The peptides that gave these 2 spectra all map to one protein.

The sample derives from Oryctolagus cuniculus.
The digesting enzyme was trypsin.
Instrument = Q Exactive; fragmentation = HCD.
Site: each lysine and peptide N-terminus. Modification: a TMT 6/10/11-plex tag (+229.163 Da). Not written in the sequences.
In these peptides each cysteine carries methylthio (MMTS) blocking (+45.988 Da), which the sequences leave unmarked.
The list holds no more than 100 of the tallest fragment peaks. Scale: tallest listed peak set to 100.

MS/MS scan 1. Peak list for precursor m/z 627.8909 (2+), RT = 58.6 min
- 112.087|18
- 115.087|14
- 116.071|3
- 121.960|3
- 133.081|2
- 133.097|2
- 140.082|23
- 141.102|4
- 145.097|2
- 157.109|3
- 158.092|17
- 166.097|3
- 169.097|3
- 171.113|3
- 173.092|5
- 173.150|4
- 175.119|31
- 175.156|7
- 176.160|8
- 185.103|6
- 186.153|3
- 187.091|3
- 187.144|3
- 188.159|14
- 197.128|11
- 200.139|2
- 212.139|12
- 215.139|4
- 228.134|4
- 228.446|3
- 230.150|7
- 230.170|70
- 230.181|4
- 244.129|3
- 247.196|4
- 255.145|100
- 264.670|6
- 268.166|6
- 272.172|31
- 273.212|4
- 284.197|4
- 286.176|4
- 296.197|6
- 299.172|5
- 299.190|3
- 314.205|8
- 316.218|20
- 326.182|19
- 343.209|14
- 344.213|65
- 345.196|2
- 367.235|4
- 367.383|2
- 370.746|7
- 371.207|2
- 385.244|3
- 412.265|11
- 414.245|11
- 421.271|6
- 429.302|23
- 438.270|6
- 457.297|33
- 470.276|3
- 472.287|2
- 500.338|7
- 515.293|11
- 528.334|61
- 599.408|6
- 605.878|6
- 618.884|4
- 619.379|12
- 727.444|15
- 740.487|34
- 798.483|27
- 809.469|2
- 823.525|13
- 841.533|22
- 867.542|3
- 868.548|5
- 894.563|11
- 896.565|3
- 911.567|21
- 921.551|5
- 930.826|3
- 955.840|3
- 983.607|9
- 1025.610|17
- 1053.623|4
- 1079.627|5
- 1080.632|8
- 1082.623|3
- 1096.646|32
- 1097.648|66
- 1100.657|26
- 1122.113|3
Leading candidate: NLAVLTAAPR 99%
Ions assigned: 112.087 -> Imm-R-NH3, 141.102 -> int AP-CO, 145.097 -> int TA-CO, 157.109 -> y1-H2O, 158.092 -> y1-NH3, 169.097 -> int AP, 171.113 -> int AV, 173.092 -> int TA, 175.119 -> y1, 187.144 -> int LT-CO, 197.128 -> int LT-H2O, 215.139 -> int LT, 230.170 -> whole tag, 244.129 -> int TAA, 255.145 -> y2-NH3, 268.166 -> int LTA-H2O, 272.172 -> y2, 284.197 -> int LAV, 286.176 -> int LTA, 296.197 -> int VLT-H2O, 314.205 -> int VLT, 316.218 -> a1, 326.182 -> y3-NH3, 343.209 -> y3, 344.213 -> b1, 385.244 -> int AVLT, 414.245 -> y4, 429.302 -> a2, 457.297 -> b2, 500.338 -> a3, 515.293 -> y5, 528.334 -> b3, 618.884 -> p-H2O++, 619.379 -> p-NH3++, 727.444 -> y7, 740.487 -> b5, 798.483 -> y8, 823.525 -> b6-H2O, 841.533 -> b6, 894.563 -> b7-H2O, 911.567 -> y9, 983.607 -> b8

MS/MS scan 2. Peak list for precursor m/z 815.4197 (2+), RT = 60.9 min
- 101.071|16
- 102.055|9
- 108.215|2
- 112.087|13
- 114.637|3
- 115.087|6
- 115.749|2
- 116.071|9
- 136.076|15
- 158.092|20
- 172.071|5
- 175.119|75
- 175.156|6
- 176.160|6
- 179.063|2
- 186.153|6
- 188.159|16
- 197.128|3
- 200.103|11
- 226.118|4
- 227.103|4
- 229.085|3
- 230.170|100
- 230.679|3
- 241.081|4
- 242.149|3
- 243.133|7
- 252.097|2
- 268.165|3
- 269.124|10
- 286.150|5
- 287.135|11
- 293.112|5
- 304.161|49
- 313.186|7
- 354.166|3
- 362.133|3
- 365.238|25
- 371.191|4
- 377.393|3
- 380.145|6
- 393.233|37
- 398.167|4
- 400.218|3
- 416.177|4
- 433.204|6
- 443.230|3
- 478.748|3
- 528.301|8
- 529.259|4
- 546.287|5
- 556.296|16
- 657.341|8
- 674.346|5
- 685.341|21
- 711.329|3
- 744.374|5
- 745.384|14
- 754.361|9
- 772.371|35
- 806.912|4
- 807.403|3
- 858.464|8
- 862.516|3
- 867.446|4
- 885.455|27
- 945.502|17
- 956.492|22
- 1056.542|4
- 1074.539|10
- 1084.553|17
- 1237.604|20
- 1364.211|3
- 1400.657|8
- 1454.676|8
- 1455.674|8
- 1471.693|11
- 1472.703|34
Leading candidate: YYESLAQLEER 99%
Ions assigned: 101.071 -> Imm-Q, 102.055 -> Imm-E, 112.087 -> Imm-R-NH3, 136.076 -> Imm-Y, 158.092 -> y1-NH3, 175.119 -> y1, 200.103 -> int AQ, 230.170 -> whole tag, 242.149 -> int QL, 243.133 -> int LE, 286.150 -> y2-H2O, 287.135 -> y2-NH3, 293.112 -> int YE, 304.161 -> y2, 313.186 -> int LAQ, 362.133 -> int YES-H2O, 365.238 -> a1, 371.191 -> int QLE, 380.145 -> int YES, 393.233 -> b1, 400.218 -> int SLAQ, 416.177 -> y3-NH3, 433.204 -> y3, 528.301 -> a2, 529.259 -> y4-NH3, 546.287 -> y4, 556.296 -> b2, 657.341 -> a3, 674.346 -> y5, 685.341 -> b3, 744.374 -> a4, 745.384 -> y6, 754.361 -> b4-H2O, 772.371 -> b4, 806.912 -> p-NH3++, 858.464 -> y7, 867.446 -> b5-H2O, 885.455 -> b5, 945.502 -> y8, 956.492 -> b6, 1074.539 -> y9, 1084.553 -> b7, 1237.604 -> y10

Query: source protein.
Amine oxidase (AOC3, A0A5F9DI44).

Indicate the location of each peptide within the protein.
NLAVLTAAPR (207-216), YYESLAQLEER (270-280).

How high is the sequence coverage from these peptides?
Residue count: 21 covered of 763 total (3%).